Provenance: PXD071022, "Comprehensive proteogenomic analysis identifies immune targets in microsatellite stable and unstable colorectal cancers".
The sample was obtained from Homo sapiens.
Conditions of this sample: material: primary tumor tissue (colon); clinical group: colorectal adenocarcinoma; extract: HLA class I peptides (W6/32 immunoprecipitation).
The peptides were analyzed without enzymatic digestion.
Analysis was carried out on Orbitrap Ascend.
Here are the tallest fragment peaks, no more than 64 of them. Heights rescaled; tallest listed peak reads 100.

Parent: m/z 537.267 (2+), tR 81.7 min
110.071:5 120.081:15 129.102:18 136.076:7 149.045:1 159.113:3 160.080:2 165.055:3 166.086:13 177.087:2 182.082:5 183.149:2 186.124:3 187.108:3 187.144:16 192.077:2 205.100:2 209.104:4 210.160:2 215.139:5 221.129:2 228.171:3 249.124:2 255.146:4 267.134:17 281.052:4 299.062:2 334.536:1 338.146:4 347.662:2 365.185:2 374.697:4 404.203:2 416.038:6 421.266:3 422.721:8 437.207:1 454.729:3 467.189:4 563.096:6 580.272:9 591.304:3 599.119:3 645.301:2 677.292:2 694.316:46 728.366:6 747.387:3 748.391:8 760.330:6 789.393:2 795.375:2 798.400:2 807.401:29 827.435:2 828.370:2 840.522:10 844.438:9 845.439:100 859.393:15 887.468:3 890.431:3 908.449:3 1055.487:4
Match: AHEEINITF
ID confidence: 99%
Alternative assignments: none close
PTMs: none
Monoisotopic mass: 1072.5189 Da
Protein: Transmembrane protein 248 (TMEM248, Q9NWD8)
Protein positions: 152-160
Taxon: Homo sapiens
Neutral mass: 1072.519 Da
Labelled peaks: y1+ (166.086), y2+ (267.134), b2+ (209.104), b3+ (338.146), b4+ (467.189), b5+ (580.272), b6+ (694.316), b6++ (347.662), b7+ (807.401), b7++ (404.203), b8+ (908.449), b8++ (454.729), y2-H2O+ (249.124), b6-NH3+ (677.292), b7-H2O+ (789.393), b8-H2O+ (890.431), imm(H) (110.071), imm(F) (120.081)